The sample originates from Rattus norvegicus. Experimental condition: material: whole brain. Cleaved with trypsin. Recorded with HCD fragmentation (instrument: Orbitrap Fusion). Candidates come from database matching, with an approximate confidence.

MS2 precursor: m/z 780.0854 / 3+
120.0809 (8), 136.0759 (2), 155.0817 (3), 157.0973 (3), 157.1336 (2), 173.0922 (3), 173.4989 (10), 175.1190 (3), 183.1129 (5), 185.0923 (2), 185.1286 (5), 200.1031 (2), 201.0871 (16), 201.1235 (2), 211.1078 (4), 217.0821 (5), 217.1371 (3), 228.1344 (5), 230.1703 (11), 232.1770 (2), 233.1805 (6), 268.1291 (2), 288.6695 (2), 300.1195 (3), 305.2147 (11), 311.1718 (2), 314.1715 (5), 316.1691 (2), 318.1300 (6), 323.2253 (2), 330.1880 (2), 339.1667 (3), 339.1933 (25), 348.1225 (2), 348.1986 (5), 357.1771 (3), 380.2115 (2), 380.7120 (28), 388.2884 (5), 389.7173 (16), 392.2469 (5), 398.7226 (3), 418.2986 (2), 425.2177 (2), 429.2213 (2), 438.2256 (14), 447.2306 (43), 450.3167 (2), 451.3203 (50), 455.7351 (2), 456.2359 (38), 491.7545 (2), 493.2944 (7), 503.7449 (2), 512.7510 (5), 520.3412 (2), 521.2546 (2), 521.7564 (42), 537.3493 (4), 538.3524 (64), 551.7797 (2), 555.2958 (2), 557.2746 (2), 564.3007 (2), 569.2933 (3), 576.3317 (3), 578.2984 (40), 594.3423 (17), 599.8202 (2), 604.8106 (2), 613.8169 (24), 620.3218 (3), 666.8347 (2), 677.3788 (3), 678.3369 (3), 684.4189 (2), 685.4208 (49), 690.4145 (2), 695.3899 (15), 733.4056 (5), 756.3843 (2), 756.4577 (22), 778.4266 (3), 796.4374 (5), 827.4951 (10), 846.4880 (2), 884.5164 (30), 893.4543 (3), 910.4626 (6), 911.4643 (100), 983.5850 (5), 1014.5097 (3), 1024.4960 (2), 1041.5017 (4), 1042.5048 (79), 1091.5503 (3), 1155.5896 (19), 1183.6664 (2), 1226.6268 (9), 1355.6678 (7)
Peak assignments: 451.3203 (y1+), 538.3524 (y2+), 685.4208 (y3+), 756.4577 (y4+), 827.4951 (y5+), 884.5164 (y6+), 983.5850 (y7+), 1183.6664 (y9+), 392.2469 (b1+), 493.2944 (b2+), 594.3423 (b3+), 695.3899 (b4+), 796.4374 (b5+), 911.4643 (b6+), 1042.5048 (b7+), 1155.5896 (b8+), 1226.6268 (b9+), 1355.6678 (b10+), 520.3412 (y2-H2O+), 576.3317 (b3-H2O+), 677.3788 (b4-H2O+), 778.4266 (b5-H2O+), 893.4543 (b6-H2O+), 1024.4960 (b7-H2O+), 1014.5097 (a7+), 157.0973 (int VG), 157.1336 (int IA-CO), 173.0922 (int AE-CO), 185.1286 (int IA), 200.1031 (int GAA), 201.0871 (int AE), 217.0821 (int TD), 228.1344 (int VGA), 300.1195 (int TTD-H2O), 314.1715 (int IAE), 316.1691 (int MIA), 318.1300 (int TTD), 348.1225 (int TDM), 357.1771 (int AEVG), 120.0809 (imm F), 305.2147 (cleaved tag)
ID: [TMTpro]-STTTTDMIAEVGAAFSK[TMTpro] [99%]
Theoretical neutral mass: 2337.2383 Da | Error: -1.7 ppm | Cleavages seen: 16 of 16 | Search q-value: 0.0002 | Measured neutral mass: 2337.234 Da